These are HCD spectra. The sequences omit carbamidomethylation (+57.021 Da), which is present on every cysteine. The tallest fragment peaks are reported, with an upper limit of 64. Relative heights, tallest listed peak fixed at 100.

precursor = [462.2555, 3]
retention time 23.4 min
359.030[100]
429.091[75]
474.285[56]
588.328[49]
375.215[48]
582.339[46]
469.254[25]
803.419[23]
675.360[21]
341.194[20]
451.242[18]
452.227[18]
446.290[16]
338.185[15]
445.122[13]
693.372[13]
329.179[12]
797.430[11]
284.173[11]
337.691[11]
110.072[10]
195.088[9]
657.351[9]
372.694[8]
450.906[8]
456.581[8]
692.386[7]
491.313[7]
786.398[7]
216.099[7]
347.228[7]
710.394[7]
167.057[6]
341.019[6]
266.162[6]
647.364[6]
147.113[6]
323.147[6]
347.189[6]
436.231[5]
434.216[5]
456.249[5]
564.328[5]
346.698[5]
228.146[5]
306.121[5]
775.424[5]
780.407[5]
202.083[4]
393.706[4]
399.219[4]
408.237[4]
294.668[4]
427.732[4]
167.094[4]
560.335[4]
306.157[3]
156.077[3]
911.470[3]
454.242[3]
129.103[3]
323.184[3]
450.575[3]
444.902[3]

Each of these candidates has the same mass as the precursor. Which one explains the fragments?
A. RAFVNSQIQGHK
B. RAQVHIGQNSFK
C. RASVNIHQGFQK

Which one? A, RAFVNSQIQGHK.

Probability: 0.99
Annotated peaks:
| m/z | ion |
|---|---|
| 147.113 | y1 |
| 284.173 | y2 |
| 341.194 | y3 |
| 469.254 | y4 |
| 582.339 | y5 |
| 710.394 | y6 |
| 797.430 | y7 |
| 399.219 | y7++ |
| 911.470 | y8 |
| 228.146 | b2 |
| 375.215 | b3 |
| 474.285 | b4 |
| 588.328 | b5 |
| 294.668 | b5++ |
| 675.360 | b6 |
| 338.185 | b6++ |
| 803.419 | b7 |
| 129.103 | y1-H2O |
| 266.162 | y2-H2O |
| 323.184 | y3-H2O |
| 451.242 | y4-H2O |
| 452.227 | y4-NH3 |
| 693.372 | y6-NH3 |
| 347.189 | y6-NH3++ |
| 780.407 | y7-NH3 |
| 657.351 | b6-H2O |
| 329.179 | b6-H2O++ |
| 786.398 | b7-NH3 |
| 446.290 | a4 |
| 560.335 | a5 |
| 647.364 | a6 |
| 775.424 | a7 |
| 456.249 | precursor-H2O+++ |
| 456.581 | precursor-NH3+++ |
| 167.094 | internal GH-CO |
| 195.088 | internal GH |
| 202.083 | internal NS |
| 216.099 | internal SQ |
| 323.147 | internal QGH |
| 436.231 | internal IQGH |
| 110.072 | immonium H |